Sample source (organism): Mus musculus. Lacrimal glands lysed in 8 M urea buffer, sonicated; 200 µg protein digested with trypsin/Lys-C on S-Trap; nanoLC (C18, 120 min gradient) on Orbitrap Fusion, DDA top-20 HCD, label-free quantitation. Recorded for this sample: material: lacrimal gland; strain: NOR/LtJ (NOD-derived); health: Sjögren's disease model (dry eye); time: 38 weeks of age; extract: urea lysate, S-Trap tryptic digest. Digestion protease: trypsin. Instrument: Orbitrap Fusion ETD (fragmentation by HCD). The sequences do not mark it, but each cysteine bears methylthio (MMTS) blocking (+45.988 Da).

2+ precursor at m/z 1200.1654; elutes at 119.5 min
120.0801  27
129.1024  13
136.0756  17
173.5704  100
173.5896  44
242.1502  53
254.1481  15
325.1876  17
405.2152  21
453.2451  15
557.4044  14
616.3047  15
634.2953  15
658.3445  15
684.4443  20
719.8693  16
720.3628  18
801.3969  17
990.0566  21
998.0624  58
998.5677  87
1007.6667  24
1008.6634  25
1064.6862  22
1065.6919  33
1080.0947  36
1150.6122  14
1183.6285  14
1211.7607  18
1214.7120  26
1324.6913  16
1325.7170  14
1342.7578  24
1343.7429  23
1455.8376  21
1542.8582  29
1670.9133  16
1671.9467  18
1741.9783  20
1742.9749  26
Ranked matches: {"IQYPGVAQSIQSDVENLLALLK": 0.90}
Mods: none
Chemical formula: C108H179N27O34
Theoretical neutral mass: 2398.3108 Da
Error: +2.3 ppm
Explained intensity: 48%
Cleavages seen: 9 of 21
Protein's organism: Mus musculus
Explained peaks:
129.10	y1-H2O
136.08	immonium Y
242.15	b2
254.15	int. PGV
325.19	int. PGVA
405.22	b3
453.25	int. PGVAQ
557.40	y5
658.34	b6
998.06	y19 2+
998.57	y19 2+ iso1
1214.71	y11
1325.72	y12-NH3
1342.76	y12
1455.84	y13
1542.86	y14
1670.91	y15
1741.98	y16
1742.97	y16 iso1